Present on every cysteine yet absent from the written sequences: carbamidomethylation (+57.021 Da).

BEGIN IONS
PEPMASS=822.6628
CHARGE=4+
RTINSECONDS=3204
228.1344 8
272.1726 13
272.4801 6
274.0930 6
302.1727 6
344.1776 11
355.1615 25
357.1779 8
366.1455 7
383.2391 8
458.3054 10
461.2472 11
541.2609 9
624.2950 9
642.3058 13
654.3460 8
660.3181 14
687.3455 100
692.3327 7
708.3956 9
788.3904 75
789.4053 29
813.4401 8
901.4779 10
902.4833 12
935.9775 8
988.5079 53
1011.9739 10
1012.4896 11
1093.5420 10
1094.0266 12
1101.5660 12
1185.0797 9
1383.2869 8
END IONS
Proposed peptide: AGVETTTPSKQSNNKYAASSYLSLTPEQWK selected as M+1
Chance of being right: 90%
Chemical formula: C144H224N38O50
Monoisotopic mass: 3285.6154 Da
Intensity explained: 71%
Bonds covered: 11 of 29
Residues whose order the peaks leave open: A1-V3, P8-Q11, S12-S20, P26-E27, Q28-K30
Peak annotations: 687.3455 (y5), 788.3904 (y6), 988.5079 (y8), 355.1615 (internal PEQ), 660.3181 (b7), 642.3058 (b7-H2O), 902.4833 (y7 M+1), 1094.0266 (y19^2+), 344.1776 (y5^2+), 461.2472 (y3), 901.4779 (y7), 1093.5420 (b21^2+), 1011.9739 (b20^2+), 541.2609 (b6-H2O), 1185.0797 (b23-NH3^2+), 228.1344 (b3), 357.1779 (b4), 302.1727 (internal SLT)

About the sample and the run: The sample comes from Homo sapiens. Recorded for this sample: material: urine; method: MStern blot, Q Exactive, 75 min gradient, DDA. Protein digestion was performed with trypsin. The data were collected using HCD fragmentation.